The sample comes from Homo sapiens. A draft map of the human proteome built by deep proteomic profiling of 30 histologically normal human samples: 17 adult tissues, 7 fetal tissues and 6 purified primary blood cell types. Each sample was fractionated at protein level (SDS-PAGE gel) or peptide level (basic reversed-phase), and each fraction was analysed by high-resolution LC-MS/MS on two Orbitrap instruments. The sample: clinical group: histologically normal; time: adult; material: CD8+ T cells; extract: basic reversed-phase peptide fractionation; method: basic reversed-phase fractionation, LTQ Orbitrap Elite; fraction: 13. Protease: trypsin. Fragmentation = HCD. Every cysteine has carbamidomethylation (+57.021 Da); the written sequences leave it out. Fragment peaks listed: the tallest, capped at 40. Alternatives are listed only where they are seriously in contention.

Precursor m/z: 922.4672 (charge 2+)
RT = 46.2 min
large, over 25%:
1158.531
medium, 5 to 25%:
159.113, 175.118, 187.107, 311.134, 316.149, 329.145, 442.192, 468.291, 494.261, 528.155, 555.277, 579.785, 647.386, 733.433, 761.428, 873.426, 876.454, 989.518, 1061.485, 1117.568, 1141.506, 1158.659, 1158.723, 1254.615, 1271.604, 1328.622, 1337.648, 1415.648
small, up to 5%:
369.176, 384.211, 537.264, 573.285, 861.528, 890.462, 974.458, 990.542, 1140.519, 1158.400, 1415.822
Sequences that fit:
1) SVELSGLPSTSQQHFAR, probability 90%
Chemical formula: C79H126N24O27; Calculated mass: 1842.9224 Da; Precursor mass error: -1.4 ppm; Explained intensity: 22%; Bonds covered: 6 of 16; Protein's organism: Homo sapiens; Stretches of unproven order: S1-V2, L4-G6, P8-T10, S11-A16
Fragment matches:
m/z 175.118: y1
m/z 873.426: y7
m/z 579.785: y10^2
m/z 187.107: b2
m/z 316.149: b3
m/z 573.285: b6
m/z 1254.615: y11-NH3
m/z 555.277: b6-H2O
m/z 159.113: a2